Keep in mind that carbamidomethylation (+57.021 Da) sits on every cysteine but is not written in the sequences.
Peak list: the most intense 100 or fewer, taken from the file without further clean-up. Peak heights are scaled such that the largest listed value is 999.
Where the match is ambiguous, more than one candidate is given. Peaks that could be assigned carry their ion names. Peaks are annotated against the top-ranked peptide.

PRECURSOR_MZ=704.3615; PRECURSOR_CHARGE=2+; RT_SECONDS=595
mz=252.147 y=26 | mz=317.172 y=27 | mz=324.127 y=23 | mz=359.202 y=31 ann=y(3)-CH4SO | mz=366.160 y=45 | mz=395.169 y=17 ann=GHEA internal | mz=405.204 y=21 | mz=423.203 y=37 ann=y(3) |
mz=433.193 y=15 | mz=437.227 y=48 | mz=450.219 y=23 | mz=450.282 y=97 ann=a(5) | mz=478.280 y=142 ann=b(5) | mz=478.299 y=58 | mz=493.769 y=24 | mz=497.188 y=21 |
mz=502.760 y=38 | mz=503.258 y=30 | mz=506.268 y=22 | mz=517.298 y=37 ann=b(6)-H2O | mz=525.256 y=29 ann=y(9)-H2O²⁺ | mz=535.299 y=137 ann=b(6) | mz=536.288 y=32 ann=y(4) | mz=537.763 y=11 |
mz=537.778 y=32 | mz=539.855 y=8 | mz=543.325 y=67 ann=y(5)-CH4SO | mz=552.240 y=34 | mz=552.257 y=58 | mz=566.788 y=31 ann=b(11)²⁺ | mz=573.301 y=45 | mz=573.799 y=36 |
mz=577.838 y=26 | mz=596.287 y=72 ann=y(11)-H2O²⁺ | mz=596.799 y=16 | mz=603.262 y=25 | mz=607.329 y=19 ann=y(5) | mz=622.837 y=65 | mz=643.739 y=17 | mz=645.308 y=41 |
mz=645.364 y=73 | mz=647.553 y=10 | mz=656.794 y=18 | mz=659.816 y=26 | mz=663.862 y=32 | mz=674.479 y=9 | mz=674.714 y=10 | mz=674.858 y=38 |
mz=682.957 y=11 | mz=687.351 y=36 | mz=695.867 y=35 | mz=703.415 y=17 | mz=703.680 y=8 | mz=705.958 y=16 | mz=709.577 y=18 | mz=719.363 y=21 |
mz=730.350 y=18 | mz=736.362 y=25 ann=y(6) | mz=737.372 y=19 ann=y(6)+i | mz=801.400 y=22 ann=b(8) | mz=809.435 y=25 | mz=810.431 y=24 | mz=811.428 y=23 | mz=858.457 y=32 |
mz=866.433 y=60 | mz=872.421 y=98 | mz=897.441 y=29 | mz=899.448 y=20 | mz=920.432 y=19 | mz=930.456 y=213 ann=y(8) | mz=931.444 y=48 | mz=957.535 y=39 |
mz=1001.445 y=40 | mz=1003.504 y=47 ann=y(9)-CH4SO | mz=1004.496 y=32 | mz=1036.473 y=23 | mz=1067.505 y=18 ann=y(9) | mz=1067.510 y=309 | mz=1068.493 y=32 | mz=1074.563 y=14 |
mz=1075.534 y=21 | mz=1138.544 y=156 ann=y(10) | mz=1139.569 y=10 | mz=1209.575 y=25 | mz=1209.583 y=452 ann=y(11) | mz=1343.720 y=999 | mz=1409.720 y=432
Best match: VVAAHGHEAIM(ox)TR
Confidence: 99%
Modified residues: oxidation on M11; Chemical formula: C59H98N20O18S; Matched intensity: 32%; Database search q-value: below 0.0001; Protein: 3-deoxy-manno-octulosonate cytidylyltransferase (kdsB, Q57FX6); Position in protein: 61-73; Precursor neutral mass: 1406.708 Da; Order taken from the database: T12-R13

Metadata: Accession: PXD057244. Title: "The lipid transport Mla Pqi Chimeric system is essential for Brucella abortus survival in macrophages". Sampled organism(s): Brucella abortus. Peptides were generated by digestion with trypsin. Measured on timsTOF Pro.